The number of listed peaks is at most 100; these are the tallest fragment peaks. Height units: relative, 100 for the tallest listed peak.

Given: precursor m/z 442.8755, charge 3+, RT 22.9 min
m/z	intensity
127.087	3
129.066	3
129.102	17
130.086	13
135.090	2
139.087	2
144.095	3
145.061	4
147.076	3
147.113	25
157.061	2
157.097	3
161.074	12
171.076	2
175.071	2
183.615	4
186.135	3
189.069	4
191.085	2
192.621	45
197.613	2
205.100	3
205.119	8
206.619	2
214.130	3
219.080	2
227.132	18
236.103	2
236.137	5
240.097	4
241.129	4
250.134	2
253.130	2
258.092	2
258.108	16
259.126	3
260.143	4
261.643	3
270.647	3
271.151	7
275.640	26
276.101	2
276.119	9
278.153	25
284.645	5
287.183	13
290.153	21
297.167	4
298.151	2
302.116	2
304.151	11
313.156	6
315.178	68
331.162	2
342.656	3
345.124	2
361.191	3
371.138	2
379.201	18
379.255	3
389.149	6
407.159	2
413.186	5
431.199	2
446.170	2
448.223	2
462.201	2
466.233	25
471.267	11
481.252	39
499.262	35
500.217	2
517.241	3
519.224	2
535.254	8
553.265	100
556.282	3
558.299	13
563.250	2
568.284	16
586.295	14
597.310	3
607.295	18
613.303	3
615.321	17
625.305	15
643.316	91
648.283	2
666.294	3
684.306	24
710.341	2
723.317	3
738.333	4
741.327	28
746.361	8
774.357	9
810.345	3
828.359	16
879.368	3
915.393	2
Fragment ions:
y1	147.113
y2	278.153
y3	379.201
y4	466.233
y5	553.265
y6	684.306
y6++	342.656
y7	741.327
y8	828.359
y9	915.393
b1	214.130
b2	315.178
b3++	206.619
b4	499.262
b4++	250.134
b5	586.295
b6	643.316
b7	774.357
b8++	431.199
y1-H2O	129.102
y1-NH3	130.086
y2-H2O	260.143
y3-H2O	361.191
y4-H2O	448.223
y5-H2O	535.254
y6-H2O	666.294
y7-H2O	723.317
y8-H2O	810.345
b2-H2O	297.167
b2-NH3	298.151
b3-H2O++	197.613
b4-H2O	481.252
b4-H2O++	241.129
b5-H2O	568.284
b5-H2O++	284.645
b6-H2O	625.305
b6-H2O++	313.156
a1	186.135
a2	287.183
a4	471.267
a5	558.299
a6	615.321
a7	746.361
internal-SG	145.061
internal-SS-CO	147.076
internal-SS-H2O	157.061
internal-GM-CO	161.074
internal-SS	175.071
internal-GM	189.069
internal-MS-CO	191.085
internal-MS	219.080
internal-SGM-H2O	258.092
internal-SST-H2O	258.108
internal-SGM	276.101
internal-SST	276.119
internal-MSST	407.159
Rank 1: [+57.0215]-RTPSSGMSSTMK
How sure: 90%
PTMs: carbamidomethylation on the N-terminus
Mass error: -1.6 ppm
Explained intensity: 75%
Backbone bonds with an ion: 11 of 11
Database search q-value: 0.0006
Neutral mass: 1325.605 Da
Order taken from the database: none

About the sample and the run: Proteolysis: trypsin. Note that the data were acquired on Orbitrap Exploris 480 with HCD fragmentation.